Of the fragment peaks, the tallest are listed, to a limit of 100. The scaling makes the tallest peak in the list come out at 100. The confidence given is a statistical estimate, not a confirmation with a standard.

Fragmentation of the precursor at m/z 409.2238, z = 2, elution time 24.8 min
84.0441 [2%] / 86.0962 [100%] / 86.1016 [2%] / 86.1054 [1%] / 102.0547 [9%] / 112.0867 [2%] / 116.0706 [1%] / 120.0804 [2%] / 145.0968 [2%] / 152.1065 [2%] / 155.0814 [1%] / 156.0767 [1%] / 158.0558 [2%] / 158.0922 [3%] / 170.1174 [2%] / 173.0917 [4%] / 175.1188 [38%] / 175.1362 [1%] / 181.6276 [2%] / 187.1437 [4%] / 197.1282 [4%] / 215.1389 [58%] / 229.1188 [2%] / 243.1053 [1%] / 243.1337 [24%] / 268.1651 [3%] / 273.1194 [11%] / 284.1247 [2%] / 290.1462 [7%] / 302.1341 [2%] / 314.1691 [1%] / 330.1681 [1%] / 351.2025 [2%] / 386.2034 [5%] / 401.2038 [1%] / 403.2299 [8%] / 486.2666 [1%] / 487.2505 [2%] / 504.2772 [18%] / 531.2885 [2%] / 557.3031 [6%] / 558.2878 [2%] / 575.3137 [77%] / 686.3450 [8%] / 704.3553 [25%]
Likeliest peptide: LEATIDR
P(correct): 0.98
Runners-up: n/a
Modifications: none | Error: -1.3 ppm | Explained intensity: 93% | Backbone bonds with an ion: 6 of 6 | Order not fixed by the main ion series: none
Peak labels: imm. E-H2O 84.0441; imm. L/I 86.0962; imm. E 102.0547; imm. R-NH3 112.0867; AT-CO internal 145.0968; AT-H2O internal 155.0814; y1-NH3 158.0922; AT internal 173.0917; y1 175.1188; a2 215.1389; ID internal 229.1188; b2 243.1337; y2-NH3 273.1194; EAT-H2O internal 284.1247; y2 290.1462; EAT internal 302.1341; b3 314.1691; TID internal 330.1681; y3-NH3 386.2034; ATID internal 401.2038; y3 403.2299; y4-H2O 486.2666; y4-NH3 487.2505; y4 504.2772; y5-H2O 557.3031; y5-NH3 558.2878; y5 575.3137; y6-H2O 686.3450; y6 704.3553

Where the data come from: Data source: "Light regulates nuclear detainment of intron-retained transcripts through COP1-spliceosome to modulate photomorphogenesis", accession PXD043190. Organism of origin: Arabidopsis thaliana. Conditions of this sample: genotype: DCS1 overexpression (YFP tag); treatment: immunoprecipitation bait DCS1 (YFP tag). Digestion of the proteins employed trypsin. How were the spectra acquired? On Orbitrap Fusion, using HCD.